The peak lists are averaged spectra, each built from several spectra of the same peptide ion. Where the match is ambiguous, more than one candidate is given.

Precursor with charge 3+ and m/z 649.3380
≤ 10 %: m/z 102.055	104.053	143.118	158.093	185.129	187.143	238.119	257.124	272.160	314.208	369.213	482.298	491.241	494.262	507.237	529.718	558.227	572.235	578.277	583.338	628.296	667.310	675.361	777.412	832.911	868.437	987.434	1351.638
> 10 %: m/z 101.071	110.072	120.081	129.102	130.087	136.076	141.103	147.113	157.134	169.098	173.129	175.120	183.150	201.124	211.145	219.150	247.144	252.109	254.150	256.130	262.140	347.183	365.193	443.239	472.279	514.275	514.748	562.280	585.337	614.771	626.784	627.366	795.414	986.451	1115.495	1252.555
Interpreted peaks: y1 +K 147.113; y2 +D 262.140; y4 +PL 472.279; y9 1115.495; y10 +H 1252.555; y10 2+ 626.784; y11 +V 1351.638; y14 2+ +SIL 832.911; y15 2+ +A 868.437; b2 +LP 211.145; b4 +AS 369.213; b5 +I 482.298; y1-H2O 129.102; y1-NH3 130.087; y11-H2O 2+ 667.310; a2 183.150; int(PAS-H2O) 238.119; int(ASI-H2O) 254.150; int(PAS) 256.130; int(ASI) 272.160; int(SIL) 314.208; imm(Q) 101.071; imm(H) 110.072; imm(Y) 136.076
Match: LPASILVHENSYQPLDK with a sodium ion in place of a proton (+21.982 Da); the site is not settled
Estimated confidence: very strong
Organism: Escherichia coli

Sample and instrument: The sample analysed here came from Escherichia coli. Fragment ions were generated by HCD.